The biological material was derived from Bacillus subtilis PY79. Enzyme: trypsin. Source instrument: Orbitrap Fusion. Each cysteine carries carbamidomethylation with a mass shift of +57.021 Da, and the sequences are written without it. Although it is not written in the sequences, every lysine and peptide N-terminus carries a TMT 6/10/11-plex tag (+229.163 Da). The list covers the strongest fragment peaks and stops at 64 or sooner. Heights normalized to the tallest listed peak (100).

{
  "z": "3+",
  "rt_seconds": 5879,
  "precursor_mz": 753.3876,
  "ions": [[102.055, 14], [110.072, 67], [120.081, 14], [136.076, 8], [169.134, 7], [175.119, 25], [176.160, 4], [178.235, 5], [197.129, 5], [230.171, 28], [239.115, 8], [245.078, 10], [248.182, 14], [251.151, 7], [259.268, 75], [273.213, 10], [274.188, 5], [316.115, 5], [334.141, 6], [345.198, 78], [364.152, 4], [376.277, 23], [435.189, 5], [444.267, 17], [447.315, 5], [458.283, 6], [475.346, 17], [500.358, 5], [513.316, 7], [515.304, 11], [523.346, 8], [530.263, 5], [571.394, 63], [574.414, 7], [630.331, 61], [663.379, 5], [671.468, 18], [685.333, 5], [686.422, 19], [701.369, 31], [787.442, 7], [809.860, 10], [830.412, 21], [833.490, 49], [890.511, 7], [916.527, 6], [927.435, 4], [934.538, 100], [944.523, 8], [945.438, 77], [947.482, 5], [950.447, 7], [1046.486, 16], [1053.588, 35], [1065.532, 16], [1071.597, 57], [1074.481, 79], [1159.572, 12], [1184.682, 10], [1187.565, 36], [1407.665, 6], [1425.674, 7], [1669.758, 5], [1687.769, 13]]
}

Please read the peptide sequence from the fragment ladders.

From precursor m/z 753.3876 and charge 3+, the neutral mass comes to 2257.141 Da.

y ladder as read from the C-terminus, with water plus a proton (19.018) as the base:
y1 175.119: +156.101 = R
y2 274.188: +99.069 = V
y4 500.358: +226.170 = tentatively L/I + L/I
y5 571.394: +71.036 = A
y6 686.422: +115.028 = D
y7 833.490: +147.068 = F
y8 934.538: +101.048 = T
y9 1071.597: +137.059 = H
y10 1184.682: +113.085 = L/I
Gap between the last y ion and the whole peptide (MH+): 1073.47 = a stretch of undetermined residues

Series: b; read from: N-terminus; start: a proton (1.007):
b1 345.198: +344.191 = tentatively D, after taking off the terminal +229.16
b2 444.267: +99.069 = V
b3 515.304: +71.037 = A
b4 630.331: +115.027 = D
b5 701.369: +71.038 = A
b6 830.412: +129.043 = E
b7 945.438: +115.026 = D
b8 1074.481: +129.043 = E
b9 1187.565: +113.084 = L/I
b11 1425.674: +238.109 = a gap that may be H + T (this step gives no order)
b13 1687.769: +262.095 = a gap that may be D + F, or M + M (this step gives no order)

From these steps alone: {344.191}VADAEDELHTFDA{226.170}VR. I and L are not distinguished.

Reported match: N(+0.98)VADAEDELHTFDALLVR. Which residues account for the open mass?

(+229.16)-N(+0.98) accounts for the 344.191 gap (calc. 344.190).
LL accounts for the 226.170 gap (calc. 226.168).
Total: 2257.143 Da calculated, 2257.141 Da from the precursor.

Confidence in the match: 99%
Fragment matches: 102.055 [E immonium] | 110.072 [H immonium] | 120.081 [F immonium] | 175.119 [y1] | 230.171 [whole tag] | 239.115 [HT internal] | 245.078 [ED internal] | 251.151 [LH internal] | 274.188 [y2] | 316.115 [DAE internal] | 334.141 [FDA internal] | 345.198 [b1] | 364.152 [TFD internal] | 435.189 [TFDA internal] | 444.267 [b2] | 500.358 [y4] | 515.304 [b3] | 571.394 [y5] | 630.331 [b4] | 686.422 [y6] | 701.369 [b5] | 830.412 [b6] | 833.490 [y7] | 916.527 [y8-H2O] | 927.435 [b7-H2O] | 934.538 [y8] | 945.438 [b7] | 1046.486 [a8] | 1053.588 [y9-H2O] | 1071.597 [y9] | 1074.481 [b8] | 1159.572 [a9] | 1184.682 [y10] | 1187.565 [b9] | 1407.665 [b11-H2O] | 1425.674 [b11] | 1669.758 [b13-H2O] | 1687.769 [b13]